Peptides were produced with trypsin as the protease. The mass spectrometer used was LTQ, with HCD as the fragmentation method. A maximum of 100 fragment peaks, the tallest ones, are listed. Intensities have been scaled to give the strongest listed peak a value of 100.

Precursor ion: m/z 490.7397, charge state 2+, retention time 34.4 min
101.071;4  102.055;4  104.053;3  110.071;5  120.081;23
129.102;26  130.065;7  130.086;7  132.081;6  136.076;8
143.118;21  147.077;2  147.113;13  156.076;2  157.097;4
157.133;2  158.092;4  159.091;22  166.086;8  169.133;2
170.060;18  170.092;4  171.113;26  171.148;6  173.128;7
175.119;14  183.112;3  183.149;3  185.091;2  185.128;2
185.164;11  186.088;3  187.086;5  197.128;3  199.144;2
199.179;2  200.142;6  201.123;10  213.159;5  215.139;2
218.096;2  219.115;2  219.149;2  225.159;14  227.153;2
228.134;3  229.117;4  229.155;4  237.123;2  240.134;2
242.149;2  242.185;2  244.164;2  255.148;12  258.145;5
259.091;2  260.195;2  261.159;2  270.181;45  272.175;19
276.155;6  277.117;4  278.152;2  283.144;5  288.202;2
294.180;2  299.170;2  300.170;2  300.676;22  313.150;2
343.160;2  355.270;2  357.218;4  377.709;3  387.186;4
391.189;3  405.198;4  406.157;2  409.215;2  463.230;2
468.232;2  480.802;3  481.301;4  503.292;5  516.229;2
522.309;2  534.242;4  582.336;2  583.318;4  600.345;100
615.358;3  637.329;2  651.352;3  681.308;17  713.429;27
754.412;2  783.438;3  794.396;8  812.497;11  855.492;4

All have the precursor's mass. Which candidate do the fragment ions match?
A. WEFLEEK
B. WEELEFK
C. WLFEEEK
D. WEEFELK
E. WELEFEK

C
How many b and y ions does each candidate match? 4 for A, 3 for B, 7 for C, 3 for D and 3 for E.

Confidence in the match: almost certain
Assigned peaks: [(102.055, "imm E"), (120.081, "imm F"), (129.102, "y1-H2O"), (130.086, "y1-NH3"), (147.113, "y1"), (159.091, "imm W"), (258.145, "y2-H2O"), (272.175, "a2"), (276.155, "y2"), (300.170, "b2"), (387.186, "y3-H2O"), (405.198, "y3"), (516.229, "y4-H2O"), (534.242, "y4"), (681.308, "y5"), (794.396, "y6")]